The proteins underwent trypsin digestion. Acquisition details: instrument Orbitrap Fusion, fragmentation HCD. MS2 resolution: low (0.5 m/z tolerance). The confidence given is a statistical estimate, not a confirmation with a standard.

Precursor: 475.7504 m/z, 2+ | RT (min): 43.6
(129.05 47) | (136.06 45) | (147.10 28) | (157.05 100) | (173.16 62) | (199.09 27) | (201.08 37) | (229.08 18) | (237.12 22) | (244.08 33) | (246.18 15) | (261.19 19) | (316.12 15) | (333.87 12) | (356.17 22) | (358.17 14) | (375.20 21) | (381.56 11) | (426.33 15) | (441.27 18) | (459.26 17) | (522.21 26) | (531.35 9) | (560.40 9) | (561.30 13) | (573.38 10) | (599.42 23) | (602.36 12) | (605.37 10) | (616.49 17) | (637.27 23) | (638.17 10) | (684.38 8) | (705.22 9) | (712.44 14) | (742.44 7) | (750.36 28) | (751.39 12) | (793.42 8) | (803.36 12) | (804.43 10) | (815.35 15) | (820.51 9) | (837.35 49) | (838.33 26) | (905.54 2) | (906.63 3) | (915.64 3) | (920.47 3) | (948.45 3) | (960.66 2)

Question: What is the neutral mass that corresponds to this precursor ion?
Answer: 949.486 Da = 2 × (m/z − 1.00728).

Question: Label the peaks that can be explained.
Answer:
y1-H2O 129.05
y1 147.10
a2 173.16
b2 201.08
y2-NH3 244.08
y2 261.19
y3-NH3 358.17
y3 375.20
y4 522.21
y5 637.27
y5 iso1 638.17
y6 750.36
y6 iso1 751.39
y7 837.35
y7 iso1 838.33

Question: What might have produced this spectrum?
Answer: ISLDFNNK [near certain, 98%]

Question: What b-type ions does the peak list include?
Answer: b2.